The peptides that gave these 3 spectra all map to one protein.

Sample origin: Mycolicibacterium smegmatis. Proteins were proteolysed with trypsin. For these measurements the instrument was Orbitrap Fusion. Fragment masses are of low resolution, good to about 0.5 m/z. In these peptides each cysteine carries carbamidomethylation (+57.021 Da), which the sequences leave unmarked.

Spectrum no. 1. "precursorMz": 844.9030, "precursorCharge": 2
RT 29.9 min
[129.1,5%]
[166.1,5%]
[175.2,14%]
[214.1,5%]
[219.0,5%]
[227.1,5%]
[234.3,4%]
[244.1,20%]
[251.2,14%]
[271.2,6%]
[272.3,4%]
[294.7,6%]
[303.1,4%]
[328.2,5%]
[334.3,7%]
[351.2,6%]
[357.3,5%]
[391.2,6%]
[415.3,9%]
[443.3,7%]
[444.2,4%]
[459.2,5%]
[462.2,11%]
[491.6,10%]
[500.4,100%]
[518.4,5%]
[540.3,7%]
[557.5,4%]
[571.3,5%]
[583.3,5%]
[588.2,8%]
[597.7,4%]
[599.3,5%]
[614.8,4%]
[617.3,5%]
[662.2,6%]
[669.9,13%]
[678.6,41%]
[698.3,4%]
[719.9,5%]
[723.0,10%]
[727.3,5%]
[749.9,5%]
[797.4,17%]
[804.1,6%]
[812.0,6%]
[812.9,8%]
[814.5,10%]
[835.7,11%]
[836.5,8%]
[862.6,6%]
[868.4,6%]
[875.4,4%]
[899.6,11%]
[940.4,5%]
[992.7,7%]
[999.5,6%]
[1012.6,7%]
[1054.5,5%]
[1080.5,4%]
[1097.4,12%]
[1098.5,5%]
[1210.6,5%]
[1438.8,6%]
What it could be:
1. AFDQIDNAPEERQR - 99%
Assignments: 175.2 = y_1 | 303.1 = y_2 | 334.3 = b_3 | 443.3 = y_7++ | 459.2 = y_3 | 462.2 = b_4 | 500.4 = y_8++ | 571.3 = y_4-NH3 | 588.2 = y_4 | 678.6 = y_11++ | 797.4 = y_6-NH3 | 814.5 = y_6 | 835.7 = p-H2O++ | 868.4 = y_7-NH3 | 875.4 = b_8 | 999.5 = y_8 | 1210.6 = y_10-NH3

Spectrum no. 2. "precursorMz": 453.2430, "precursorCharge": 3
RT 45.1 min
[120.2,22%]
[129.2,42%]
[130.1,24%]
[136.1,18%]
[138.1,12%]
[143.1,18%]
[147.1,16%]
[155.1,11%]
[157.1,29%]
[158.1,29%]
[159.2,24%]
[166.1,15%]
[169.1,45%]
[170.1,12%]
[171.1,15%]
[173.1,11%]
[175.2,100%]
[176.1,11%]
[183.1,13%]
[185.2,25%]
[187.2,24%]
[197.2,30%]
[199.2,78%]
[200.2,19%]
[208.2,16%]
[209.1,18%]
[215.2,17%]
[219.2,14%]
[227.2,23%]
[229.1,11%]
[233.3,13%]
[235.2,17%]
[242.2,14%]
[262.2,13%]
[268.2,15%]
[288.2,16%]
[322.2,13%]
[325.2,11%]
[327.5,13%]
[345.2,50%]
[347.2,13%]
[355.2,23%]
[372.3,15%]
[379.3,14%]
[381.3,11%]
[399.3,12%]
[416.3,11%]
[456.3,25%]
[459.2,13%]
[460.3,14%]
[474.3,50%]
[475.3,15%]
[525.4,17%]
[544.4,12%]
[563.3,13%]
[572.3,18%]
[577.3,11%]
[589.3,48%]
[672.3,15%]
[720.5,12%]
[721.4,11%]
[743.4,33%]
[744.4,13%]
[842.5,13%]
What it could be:
1. LIQPVAM(+15.99)DEGLR - 99%
Assignments: 157.1 = y_1-H2O | 158.1 = y_1-NH3 | 175.2 = y_1 | 199.2 = a_2 | 209.1 = b_2-H2O | 227.2 = b_2 | 288.2 = y_2 | 345.2 = y_3 | 355.2 = b_3 | 456.3 = y_4-H2O | 474.3 = y_4 | 475.3 = y_4 iso1 | 589.3 = y_5

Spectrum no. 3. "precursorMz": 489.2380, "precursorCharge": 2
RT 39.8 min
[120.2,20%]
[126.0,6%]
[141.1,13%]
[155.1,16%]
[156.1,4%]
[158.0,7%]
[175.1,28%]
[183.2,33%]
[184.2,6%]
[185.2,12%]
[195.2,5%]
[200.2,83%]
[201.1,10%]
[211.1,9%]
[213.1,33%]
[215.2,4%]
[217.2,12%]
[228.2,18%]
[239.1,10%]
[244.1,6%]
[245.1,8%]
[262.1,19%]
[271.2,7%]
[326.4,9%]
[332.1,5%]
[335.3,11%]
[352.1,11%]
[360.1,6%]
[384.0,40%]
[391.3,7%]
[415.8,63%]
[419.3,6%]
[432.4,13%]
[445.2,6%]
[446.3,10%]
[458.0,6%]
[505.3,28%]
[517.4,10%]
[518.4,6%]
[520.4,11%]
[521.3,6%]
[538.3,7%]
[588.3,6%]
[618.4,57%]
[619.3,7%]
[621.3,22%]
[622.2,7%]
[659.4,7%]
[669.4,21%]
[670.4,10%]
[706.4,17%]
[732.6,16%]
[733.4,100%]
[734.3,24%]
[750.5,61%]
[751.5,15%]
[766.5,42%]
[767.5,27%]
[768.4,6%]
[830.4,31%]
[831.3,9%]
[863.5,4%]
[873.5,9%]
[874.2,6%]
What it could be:
1. FPDLNESR - 98%
Assignments: 158.0 = y_1-NH3 | 175.1 = y_1 | 217.2 = a_2 | 262.1 = y_2 | 332.1 = a_3 | 360.1 = b_3 | 391.3 = y_3 | 415.8 = y_7++ | 505.3 = y_4 | 618.4 = y_5 | 619.3 = y_5 iso1 | 733.4 = y_6 | 734.3 = y_6 iso1 | 830.4 = y_7 | 831.3 = y_7 iso1

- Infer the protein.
  Elongation factor Tu (tuf, A0QS98).

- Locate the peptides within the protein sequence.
  FPDLNESR (40-47), AFDQIDNAPEERQR (48-61), LIQPVAMDEGLR (365-376).

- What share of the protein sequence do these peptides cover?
  The peptides cover 34 of the 396 residues, i.e. 9%.